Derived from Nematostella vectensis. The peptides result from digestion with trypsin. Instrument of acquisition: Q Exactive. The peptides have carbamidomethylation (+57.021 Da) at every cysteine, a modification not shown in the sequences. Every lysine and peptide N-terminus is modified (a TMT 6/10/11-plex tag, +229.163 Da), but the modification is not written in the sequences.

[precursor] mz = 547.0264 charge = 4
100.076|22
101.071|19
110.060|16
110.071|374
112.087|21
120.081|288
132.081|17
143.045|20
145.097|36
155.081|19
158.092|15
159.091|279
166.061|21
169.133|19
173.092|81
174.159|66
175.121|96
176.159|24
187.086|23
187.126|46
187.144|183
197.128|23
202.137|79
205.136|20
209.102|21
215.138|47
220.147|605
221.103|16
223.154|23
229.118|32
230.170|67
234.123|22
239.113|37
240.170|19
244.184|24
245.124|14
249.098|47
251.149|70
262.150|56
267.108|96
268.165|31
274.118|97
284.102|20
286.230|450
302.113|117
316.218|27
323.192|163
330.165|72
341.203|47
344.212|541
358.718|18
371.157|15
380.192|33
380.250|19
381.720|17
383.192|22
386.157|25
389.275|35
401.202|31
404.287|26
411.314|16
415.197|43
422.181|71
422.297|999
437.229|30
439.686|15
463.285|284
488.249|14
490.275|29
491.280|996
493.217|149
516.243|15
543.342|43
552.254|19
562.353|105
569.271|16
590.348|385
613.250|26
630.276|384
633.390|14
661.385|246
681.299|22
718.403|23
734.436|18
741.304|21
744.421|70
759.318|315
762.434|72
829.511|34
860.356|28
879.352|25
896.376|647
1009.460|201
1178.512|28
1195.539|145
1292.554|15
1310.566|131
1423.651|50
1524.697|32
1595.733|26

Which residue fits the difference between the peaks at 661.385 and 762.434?
gap=101.049; residue=threonine (T); residue mass=101.048

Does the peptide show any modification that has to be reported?
None.

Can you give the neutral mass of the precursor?
Evaluating 4 × (m/z − 1.00728) gives 2184.076 Da.

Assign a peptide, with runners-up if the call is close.
NFVATLDWLHEHACSR (prob. 99%)

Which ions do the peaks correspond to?
mz,ion
110.07,H immonium
112.09,R-17 immonium
120.08,F immonium
145.10,internal AT-28
155.08,internal AT-18
158.09,y(1)-17
159.09,W immonium
173.09,internal AT
175.12,y(1)
187.14,internal TL-28
197.13,internal TL-18
209.10,internal HA
215.14,internal TL
223.15,internal LH-28
229.12,internal LD
230.17,cleaved tag
239.11,internal HE-28
245.12,y(2)-17
249.10,internal HE-18
251.15,internal LH
262.15,y(2)
267.11,internal HE
274.12,internal DW-28
302.11,internal DW
316.22,a(1)
330.17,internal TLD
344.21,b(1)
371.16,y(6)-18^2
380.19,internal LHE
401.20,internal ATLD
415.20,internal LDW
422.18,y(3)
437.23,internal WLH
439.69,y(7)-18^2
463.29,a(2)
491.28,b(2)
493.22,y(4)
516.24,internal TLDW
552.25,internal DWLH
562.35,a(3)
590.35,b(3)
613.25,y(5)-17
630.28,y(5)
633.39,a(4)
661.39,b(4)
734.44,a(5)
741.30,y(6)-18
744.42,b(5)-18
759.32,y(6)
762.43,b(5)
879.35,y(7)-17
896.38,y(7)
1009.46,y(8)
1178.51,y(9)-17
1195.54,y(9)
1292.55,y(10)-18
1310.57,y(10)
1423.65,y(11)
1524.70,y(12)
1595.73,y(13)

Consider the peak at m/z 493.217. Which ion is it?
At m/z 493.217: y(4), corresponding to the last 4 residues (ACSR), charge 1+.

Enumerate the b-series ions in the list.
b1, b2, b3, b4 and b5.

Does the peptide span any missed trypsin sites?
Zero.